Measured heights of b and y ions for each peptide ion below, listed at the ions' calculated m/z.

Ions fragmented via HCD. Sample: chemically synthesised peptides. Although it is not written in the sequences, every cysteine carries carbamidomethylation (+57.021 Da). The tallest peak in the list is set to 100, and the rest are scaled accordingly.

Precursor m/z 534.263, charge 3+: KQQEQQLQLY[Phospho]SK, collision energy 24
147.113 2 y1
234.145 9 y2
257.161 5 b2
257.635 2 b4(2+)
295.633 6 y4(2+)
321.664 25 b5(2+)
359.662 14 y5(2+)
385.219 11 b3
385.693 53 b6(2+)
416.204 17 y6(2+)
442.235 27 b7(2+)
477.174 45 y3
480.234 5 y7(2+)
506.265 12 b8(2+)
514.262 19 b4
544.263 2 y8(2+)
562.807 6 b9(2+)
590.259 100 y4
608.784 1 y9(2+)
642.321 33 b5
718.317 52 y5
770.379 80 b6
831.401 43 y6
883.463 20 b7
959.460 1 y7
1011.522 6 b8

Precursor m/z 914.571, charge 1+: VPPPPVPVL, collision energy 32
197.128 20 b2
294.181 25 b3
328.223 18 y3
391.234 54 b4
488.287 22 b5
524.344 7 y5
587.355 22 b6
621.397 66 y6
684.408 4 b7
718.450 100 y7
783.476 2 b8
815.503 87 y8

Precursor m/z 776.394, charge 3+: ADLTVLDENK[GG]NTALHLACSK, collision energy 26
147.113 5 y1
187.071 6 b2
234.145 4 y2
300.155 13 b3
358.181 3 y6(2+)
394.175 5 y3
401.203 19 b4
465.213 6 y4
500.271 12 b5
500.766 2 y9(2+)
578.297 6 y5
613.356 4 b6
678.856 4 y11(2+)
715.356 13 y6
735.878 11 y12(2+)
800.399 19 y13(2+)
828.440 7 y7
857.912 59 y14(2+)
899.477 7 y8
914.455 100 y15(2+)
963.989 47 y16(2+)
1014.513 41 y17(2+)
1071.055 6 y18(2+)
1114.567 6 y10

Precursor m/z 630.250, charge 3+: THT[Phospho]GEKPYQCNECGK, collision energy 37
147.113 27 y1
204.134 58 y2
239.114 21 b2
364.165 82 y3
448.173 3 y7(2+)
493.208 24 y4
578.232 48 y9(2+)
607.250 39 y5
642.279 23 y10(2+)
735.311 14 y12(2+)
767.281 100 y6
895.340 52 y7
1058.403 41 y8
1155.456 80 y9

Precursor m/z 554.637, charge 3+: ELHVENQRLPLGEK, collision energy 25
147.113 15 y1
240.134 2 b4(2+)
243.134 7 b2
333.177 4 y3
380.193 26 b3
479.261 7 b4
527.804 13 y9(2+)
560.299 4 b9(2+)
592.325 54 y10(2+)
608.304 2 b5
641.859 100 y11(2+)
665.367 4 b11(2+)
693.878 7 b12(2+)
710.389 80 y12(2+)
758.399 20 b13(2+)

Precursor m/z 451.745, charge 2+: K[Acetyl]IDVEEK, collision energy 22
147.113 7 y1
276.155 20 y2
284.197 28 b2
399.224 10 b3
405.198 6 y3
498.292 5 b4
504.266 9 y4
619.293 100 y5
627.335 11 b5
732.377 16 y6
756.377 4 b6

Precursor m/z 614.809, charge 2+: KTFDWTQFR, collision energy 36
175.119 18 y1
230.150 8 b2
322.187 7 y2
377.218 2 b3
450.246 8 y3
492.245 6 b4
551.294 23 y4
737.373 100 y5
852.400 45 y6
999.468 81 y7
1100.516 76 y8

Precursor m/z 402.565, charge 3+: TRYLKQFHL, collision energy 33
132.102 38 y1
258.156 86 b2
269.161 98 y2
395.732 17 b6(2+)
416.229 30 y3
421.219 100 b3
534.303 69 b4
537.796 26 b8(2+)
544.288 16 y4
662.398 29 b5
672.383 18 y5
790.457 14 b6

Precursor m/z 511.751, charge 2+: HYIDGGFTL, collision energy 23
132.102 62 y1
233.150 50 y2
301.130 5 b2
395.680 5 b7(2+)
414.214 4 b3
446.203 27 b8(2+)
494.261 7 y5
529.241 4 b4
586.262 3 b5
643.283 31 b6
790.352 100 b7
891.400 35 b8

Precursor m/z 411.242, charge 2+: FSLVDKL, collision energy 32
132.102 19 y1
235.108 53 b2
260.197 97 y2
375.224 100 y3
474.292 73 y4
587.376 52 y5
674.408 70 y6

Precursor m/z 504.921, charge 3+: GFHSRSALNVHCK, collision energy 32
147.113 19 y1
205.097 8 b2
293.148 5 b5(2+)
307.143 64 y2
329.160 3 y5(2+)
336.664 3 b6(2+)
342.156 12 b3
372.183 27 b7(2+)
428.725 11 b8(2+)
444.202 27 y3
485.746 41 b9(2+)
535.281 14 b10(2+)
542.788 8 y9(2+)
543.271 12 y4
586.304 88 y10(2+)
603.810 11 b11(2+)
654.833 100 y11(2+)
657.314 22 y5
672.321 3 b6
683.825 8 b12(2+)
743.358 11 b7
770.398 6 y6
856.442 8 b8
928.467 5 y8
970.485 9 b9
1069.554 23 b10

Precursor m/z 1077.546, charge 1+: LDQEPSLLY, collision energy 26
295.165 1 y2
357.177 7 b3
408.249 2 y3
486.219 17 b4
583.272 4 b5
592.334 100 y5
670.304 9 b6
721.377 7 y6
783.388 46 b7
849.435 3 y7
896.472 45 b8

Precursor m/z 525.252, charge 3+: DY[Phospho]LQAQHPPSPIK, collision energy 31
147.113 26 y1
260.197 2 y2
319.697 17 y6(2+)
357.250 10 y3
359.064 89 b2
388.227 14 y7(2+)
444.282 4 y4
452.256 3 y8(2+)
468.684 3 b7(2+)
472.148 18 b3
487.775 27 y9(2+)
541.334 14 y5
551.804 17 y10(2+)
600.207 9 b4
608.346 36 y11(2+)
609.253 4 b10(2+)
638.387 100 y6
671.244 6 b5
729.861 4 y12(2+)
775.446 15 y7
799.302 1 b6
903.505 3 y8
936.361 3 b7
974.542 13 y9

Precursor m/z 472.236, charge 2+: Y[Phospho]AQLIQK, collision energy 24
147.113 71 y1
275.171 66 y2
315.074 44 b2
315.203 6 y5(2+)
388.255 57 y3
443.133 70 b3
501.340 100 y4
556.217 55 b4
629.398 80 y5
669.301 24 b5
700.435 27 y6
797.359 11 b6